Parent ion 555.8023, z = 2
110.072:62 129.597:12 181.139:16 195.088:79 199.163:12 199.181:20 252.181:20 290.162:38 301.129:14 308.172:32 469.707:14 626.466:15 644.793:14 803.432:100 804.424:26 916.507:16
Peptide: HGIPMSHVAR[Label:13C(6)]
Est. probability: 0.85
Modifications: a heavy SILAC label on R10 | Molecular formula: C41[13C]6H77N17O12S | Calculated mass: 1109.5860 Da | Taxon: Homo sapiens | Neutral mass: 1109.590 Da | Order taken from the database: H1-G2, P4-A9
Peak assignments:
| m/z | ion |
|---|---|
| 181.139 | y1 |
| 803.432 | y7 |
| 916.507 | y8 |
| 195.088 | b2 |
| 308.172 | b3 |
| 290.162 | b3-H2O |
| 110.072 | imm. H |

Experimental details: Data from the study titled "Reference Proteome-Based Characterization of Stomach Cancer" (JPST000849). Sample from Homo sapiens. Sample details: strain: SNU-16; material: cells; health: stomach cancer; fraction: fraction 6. Enzymatic digestion was performed using trypsin. Data were collected with HCD fragmentation on Q Exactive.